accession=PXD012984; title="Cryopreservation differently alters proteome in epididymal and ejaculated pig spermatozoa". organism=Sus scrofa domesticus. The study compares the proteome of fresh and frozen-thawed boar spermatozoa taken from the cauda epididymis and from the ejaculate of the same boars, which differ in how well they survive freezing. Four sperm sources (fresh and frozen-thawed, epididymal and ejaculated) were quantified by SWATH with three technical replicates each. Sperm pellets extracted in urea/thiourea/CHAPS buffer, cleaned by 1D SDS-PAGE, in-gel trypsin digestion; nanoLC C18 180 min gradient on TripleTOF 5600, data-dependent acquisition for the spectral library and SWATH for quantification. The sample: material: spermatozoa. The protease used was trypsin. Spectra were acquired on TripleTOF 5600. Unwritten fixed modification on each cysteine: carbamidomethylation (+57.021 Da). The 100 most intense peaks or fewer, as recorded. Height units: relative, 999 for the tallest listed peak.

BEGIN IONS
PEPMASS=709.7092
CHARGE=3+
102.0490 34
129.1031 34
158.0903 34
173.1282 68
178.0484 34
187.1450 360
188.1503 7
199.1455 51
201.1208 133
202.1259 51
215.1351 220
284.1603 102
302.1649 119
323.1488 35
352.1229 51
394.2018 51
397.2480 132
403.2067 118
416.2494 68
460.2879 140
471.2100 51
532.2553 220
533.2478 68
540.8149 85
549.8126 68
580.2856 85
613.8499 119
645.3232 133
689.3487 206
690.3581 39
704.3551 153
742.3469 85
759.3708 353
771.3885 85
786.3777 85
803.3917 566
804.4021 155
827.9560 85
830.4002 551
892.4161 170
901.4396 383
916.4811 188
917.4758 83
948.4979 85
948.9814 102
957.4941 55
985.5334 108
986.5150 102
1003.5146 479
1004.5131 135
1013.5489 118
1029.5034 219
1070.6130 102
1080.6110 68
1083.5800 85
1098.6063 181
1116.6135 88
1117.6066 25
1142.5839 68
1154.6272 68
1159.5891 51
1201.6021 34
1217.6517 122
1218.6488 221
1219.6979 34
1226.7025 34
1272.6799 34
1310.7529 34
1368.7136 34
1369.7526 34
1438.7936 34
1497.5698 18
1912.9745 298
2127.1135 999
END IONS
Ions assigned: 2127.1135 = precursor+, 830.4002 = y7+, 901.4396 = y8+, 187.1450 = a2+, 759.3708 = y6+, 1912.9745 = y16+, 215.1351 = b2+, 532.2553 = y4+, 1029.5034 = y9+, 1098.6063 = b9+, 645.3232 = y5+, 613.8499 = b10++, 1013.5489 = y17++, 403.2067 = y3+, 985.5334 = b8+, 1070.6130 = a9+, 540.8149 = b9-H2O++, 742.3469 = y6-NH3+, 827.9560 = y14++, 948.4979 = y16-NH3++, 1142.5839 = y10+, 549.8126 = b9++, 1080.6110 = b9-H2O+, 158.0903 = y1-NH3+, 1368.7136 = y12-NH3+, 188.1503 = a2+ M+1
Likeliest peptide: TIEELRDKIQAANIENNR, firm
Modified residues: none
Formula: C88H151N29O32
Precursor error: -1.0 ppm
Backbone bonds with an ion: 11 of 17
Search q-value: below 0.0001